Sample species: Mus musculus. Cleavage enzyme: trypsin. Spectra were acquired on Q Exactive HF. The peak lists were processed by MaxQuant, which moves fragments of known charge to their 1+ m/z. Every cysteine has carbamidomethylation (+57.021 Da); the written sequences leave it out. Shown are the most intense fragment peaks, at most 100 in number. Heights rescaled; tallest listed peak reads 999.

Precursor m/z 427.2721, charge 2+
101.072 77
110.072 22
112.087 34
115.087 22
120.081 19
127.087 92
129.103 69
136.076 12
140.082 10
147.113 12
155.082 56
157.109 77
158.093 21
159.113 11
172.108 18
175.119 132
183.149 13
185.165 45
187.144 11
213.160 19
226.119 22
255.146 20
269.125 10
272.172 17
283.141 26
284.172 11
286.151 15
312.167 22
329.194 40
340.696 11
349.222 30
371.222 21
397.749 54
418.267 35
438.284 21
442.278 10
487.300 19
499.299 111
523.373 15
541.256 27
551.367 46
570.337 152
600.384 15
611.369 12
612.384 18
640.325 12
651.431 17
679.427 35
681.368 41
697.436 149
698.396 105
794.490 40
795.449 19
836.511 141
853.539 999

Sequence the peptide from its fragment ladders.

The precursor, m/z 427.2721 with charge state 2+, has neutral mass 852.530 Da.

For the y series, read from the C-terminus and start from water plus a proton (19.018):
y1 175.119: +156.101 = R
y(n) 487.300: +312.181 = an unassigned stretch
y(n) 600.384: +113.084 = L/I
y(n) 697.436: +97.052 = P
Taking the last y ion from MH+ leaves 156.10 = R

b series read N-terminus first; origin at a proton (1.007):
b(n) 438.284: +437.277 = an unassigned stretch
b(n) 551.367: +113.083 = L/I
b(n) 679.427: +128.060 = Q
Between the last b ion and the whole peptide (MH+ - H2O): 156.10 = R

Given the precursor mass, the b ion at 438.284 and the y ion at 487.300 break bonds that are 71.04 apart: A

It matches RPLALQR, which is 852.529 Da by calculation. These steps cannot tell L from I.

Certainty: almost certain, 99%
Interpreted peaks: 101.072 (imm. Q), 112.087 (imm. R-NH3), 157.109 (y1-H2O), 158.093 (y1-NH3), 175.119 (y1), 286.151 (y2-NH3), 349.222 (y6^2), 418.267 (p-H2O^2), 438.284 (b4), 487.300 (y4), 523.373 (a5), 551.367 (b5), 600.384 (y5), 651.431 (a6), 679.427 (b6), 697.436 (y6), 853.539 (p)